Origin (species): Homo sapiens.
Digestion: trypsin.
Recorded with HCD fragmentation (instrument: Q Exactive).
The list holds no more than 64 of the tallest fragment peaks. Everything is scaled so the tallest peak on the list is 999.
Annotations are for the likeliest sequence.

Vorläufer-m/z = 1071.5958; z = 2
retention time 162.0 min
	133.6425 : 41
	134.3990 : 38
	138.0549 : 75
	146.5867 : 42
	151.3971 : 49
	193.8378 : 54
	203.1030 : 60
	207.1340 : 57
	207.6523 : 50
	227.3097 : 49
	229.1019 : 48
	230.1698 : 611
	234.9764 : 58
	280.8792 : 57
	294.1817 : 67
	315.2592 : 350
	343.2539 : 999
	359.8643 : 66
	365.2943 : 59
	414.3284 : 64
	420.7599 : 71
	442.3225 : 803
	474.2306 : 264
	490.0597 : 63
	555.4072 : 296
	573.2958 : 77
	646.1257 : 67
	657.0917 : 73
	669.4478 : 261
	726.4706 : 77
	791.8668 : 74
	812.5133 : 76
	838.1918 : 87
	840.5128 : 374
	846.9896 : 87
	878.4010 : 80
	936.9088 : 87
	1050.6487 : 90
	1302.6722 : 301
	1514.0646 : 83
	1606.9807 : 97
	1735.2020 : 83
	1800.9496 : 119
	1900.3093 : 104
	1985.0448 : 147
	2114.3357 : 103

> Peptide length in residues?
It contains 17 residues.

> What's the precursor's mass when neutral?
From (m/z − 1.00728) × 2 we get 2141.177 Da.

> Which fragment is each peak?
203.1030 (y2), 474.2306 (y4), 878.4010 (y7), 1302.6722 (y11), 343.2539 (b1), 442.3225 (b2), 555.4072 (b3), 669.4478 (b4), 726.4706 (b5), 840.5128 (b6), 1050.6487 (b8), 315.2592 (a1), 414.3284 (a2), 812.5133 (a6), 230.1698 (intact tag)

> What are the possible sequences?
[TMT6plex]-LVINGNPITIFQERDPS
Estimated confidence: 99%
Could also be: none found

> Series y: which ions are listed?
y2, y4, y7 and y11.

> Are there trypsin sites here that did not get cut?
1 skipped, after R14.

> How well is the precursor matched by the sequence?
By calculation the m/z is 1071.5915, which means an error of +4.1 ppm.

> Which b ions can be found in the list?
b1, b2, b3, b4, b5, b6 and b8.